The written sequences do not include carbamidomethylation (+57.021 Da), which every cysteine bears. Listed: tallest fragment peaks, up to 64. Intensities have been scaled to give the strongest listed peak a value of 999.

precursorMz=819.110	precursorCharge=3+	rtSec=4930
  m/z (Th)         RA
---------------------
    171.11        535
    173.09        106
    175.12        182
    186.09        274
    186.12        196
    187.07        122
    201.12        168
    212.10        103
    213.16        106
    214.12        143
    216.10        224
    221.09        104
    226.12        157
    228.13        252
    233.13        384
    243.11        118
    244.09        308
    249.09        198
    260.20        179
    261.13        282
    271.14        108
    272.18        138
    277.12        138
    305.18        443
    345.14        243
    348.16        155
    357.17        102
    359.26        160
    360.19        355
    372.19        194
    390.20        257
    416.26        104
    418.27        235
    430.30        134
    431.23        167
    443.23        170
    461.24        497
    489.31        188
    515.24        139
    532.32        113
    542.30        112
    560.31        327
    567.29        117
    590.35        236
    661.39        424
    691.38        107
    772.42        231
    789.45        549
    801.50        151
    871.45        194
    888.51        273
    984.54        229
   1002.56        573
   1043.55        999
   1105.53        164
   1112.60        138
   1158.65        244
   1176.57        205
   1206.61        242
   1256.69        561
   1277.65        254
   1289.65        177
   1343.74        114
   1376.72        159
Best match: AVTNELKDLQGQGVNVQATAIGTK (very high, 99%)
Theoretical neutral mass: 2454.3078 Da; Protein: ATP synthase gamma chain (atpG, Q1LHK9); Location: 98-121; Taxon: Cupriavidus metallidurans; Order not fixed by the main ion series: A1-V2, T3-E5, L6-D8, G11-Q12, G13-V14, G22-K24
Ions assigned:
- y3, 305.18
- y4, 418.27
- y5, 489.31
- y6, 590.35
- y7, 661.39
- y8, 789.45
- y9, 888.51
- y10, 1002.56
- y12, 1158.65
- y14, 1343.74
- b2, 171.11
- b5, 515.24
- b8, 871.45
- b9, 984.54
- b10, 1112.60
- y4-NH3 2+, 201.12
- y8-NH3, 772.42
- int GQG, 243.11
- int GVN, 271.14
- int TNE, 345.14
- int QATA, 372.19

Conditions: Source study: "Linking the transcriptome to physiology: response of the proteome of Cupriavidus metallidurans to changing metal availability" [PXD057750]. Organism: Cupriavidus metallidurans CH34. The sample: medium: Tris-buffered mineral salt medium with sodium gluconate. Protease for the digest: trypsin. The mass spectrometer used was Orbitrap Exploris 480, with HCD as the fragmentation method.